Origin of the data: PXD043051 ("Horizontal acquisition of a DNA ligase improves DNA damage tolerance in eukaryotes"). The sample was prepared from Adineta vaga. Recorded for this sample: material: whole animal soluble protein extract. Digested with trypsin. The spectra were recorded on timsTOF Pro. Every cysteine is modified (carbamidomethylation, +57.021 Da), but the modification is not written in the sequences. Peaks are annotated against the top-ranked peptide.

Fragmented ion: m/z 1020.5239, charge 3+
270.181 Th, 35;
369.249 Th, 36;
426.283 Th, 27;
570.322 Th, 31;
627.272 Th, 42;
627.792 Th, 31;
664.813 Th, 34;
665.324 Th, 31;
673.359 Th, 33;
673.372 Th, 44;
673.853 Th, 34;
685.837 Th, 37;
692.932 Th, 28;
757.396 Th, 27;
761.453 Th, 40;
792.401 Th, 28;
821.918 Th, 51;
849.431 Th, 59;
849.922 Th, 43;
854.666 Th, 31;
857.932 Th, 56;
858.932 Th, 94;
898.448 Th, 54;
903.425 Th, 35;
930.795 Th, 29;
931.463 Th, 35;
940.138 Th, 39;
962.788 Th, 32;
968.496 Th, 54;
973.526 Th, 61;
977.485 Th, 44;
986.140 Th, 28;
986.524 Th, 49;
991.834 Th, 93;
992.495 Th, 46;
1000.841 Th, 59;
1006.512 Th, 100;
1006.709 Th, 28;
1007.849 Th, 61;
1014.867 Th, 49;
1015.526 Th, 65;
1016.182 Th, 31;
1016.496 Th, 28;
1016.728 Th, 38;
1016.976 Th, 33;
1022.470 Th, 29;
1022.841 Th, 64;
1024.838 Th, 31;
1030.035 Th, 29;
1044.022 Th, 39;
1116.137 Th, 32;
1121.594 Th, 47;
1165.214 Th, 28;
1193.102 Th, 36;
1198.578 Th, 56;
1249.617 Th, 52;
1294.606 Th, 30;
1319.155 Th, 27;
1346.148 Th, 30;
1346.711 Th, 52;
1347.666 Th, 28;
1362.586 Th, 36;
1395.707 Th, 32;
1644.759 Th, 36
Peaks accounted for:
* 761.453 = y7
* 973.526 = y9
* 673.359 = y12^2
* 1346.148 = y24^2
* 1395.707 = y25^2
* 930.795 = y25^3
* 968.496 = y26^3
* 270.181 = b3
* 369.249 = b4
* 664.813 = b12^2
* 857.932 = b16^2
* 1044.022 = b19^2
* 849.431 = b16-NH3^2
* 1347.666 = b25-NH3^2
Likeliest peptide: GVLVGHNDWVTQIATTPQFPDIVLSSSR with a sodium ion in place of a proton (+21.982 Da) (unlocalised)
Confidence: toss-up, 40%